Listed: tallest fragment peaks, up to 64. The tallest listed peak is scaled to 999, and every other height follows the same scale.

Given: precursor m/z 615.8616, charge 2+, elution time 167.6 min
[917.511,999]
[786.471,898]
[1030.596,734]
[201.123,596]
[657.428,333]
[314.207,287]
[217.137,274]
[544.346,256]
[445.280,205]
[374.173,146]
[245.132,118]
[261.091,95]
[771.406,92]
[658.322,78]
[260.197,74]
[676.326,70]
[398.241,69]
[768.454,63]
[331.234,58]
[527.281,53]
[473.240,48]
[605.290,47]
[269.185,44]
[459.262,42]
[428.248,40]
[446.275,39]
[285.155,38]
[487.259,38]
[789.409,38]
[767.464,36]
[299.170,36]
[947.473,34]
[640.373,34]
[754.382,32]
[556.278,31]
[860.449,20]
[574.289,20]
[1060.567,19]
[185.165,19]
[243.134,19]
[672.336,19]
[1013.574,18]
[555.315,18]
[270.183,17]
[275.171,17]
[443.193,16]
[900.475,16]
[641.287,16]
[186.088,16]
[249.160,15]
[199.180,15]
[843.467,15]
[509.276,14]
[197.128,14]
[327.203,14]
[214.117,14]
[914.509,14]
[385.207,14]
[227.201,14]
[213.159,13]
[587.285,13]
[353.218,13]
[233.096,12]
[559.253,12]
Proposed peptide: SIIMQ[+0.9840]IVNALK (confident)
Elemental formula: C55H99N13O16S
Share of listed intensity explained: 85%
Backbone bonds with an ion: 8 of 10
Protein match: Serine/threonine-protein kinase tousled-like 2 (TLK2, Q86UE8)
Measured neutral mass: 1229.709 Da
Order not fixed by the main ion series: S1-I2, L10-K11
Annotated peaks:
- 185.165: IV-28 internal
- 186.088: NA internal
- 201.123: b2
- 213.159: IV internal
- 214.117: VN internal
- 217.137: IM-28 internal
- 233.096: MQ[+0.9840]-28 internal
- 243.134: Q[+0.9840]I internal
- 245.132: IM internal
- 260.197: y2
- 261.091: MQ[+0.9840] internal
- 285.155: VNA internal
- 299.170: NAL internal
- 314.207: b3
- 327.203: IVN internal
- 331.234: y3
- 374.173: IMQ[+0.9840] internal
- 398.241: IVNA internal
- 428.248: y4-17
- 445.280: y4
- 459.262: y8^2
- 473.240: MQ[+0.9840]IV internal
- 487.259: IIMQ[+0.9840] internal
- 544.346: y5
- 556.278: b5-18
- 574.289: b5
- 657.428: y6
- 786.471: y7
- 917.511: y8
- 1013.574: y9-17
- 1030.596: y9

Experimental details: The biological source of the sample is Homo sapiens. Sample conditions: run type: fraction series; material: cell lysate tryptic digest; method: 2D SCX-RP UHPLC-MS/MS, long gradients; fraction: SCX 20 mM salt step. The protein sample was treated with trypsin for digestion. The technique used to fragment the peptides was HCD.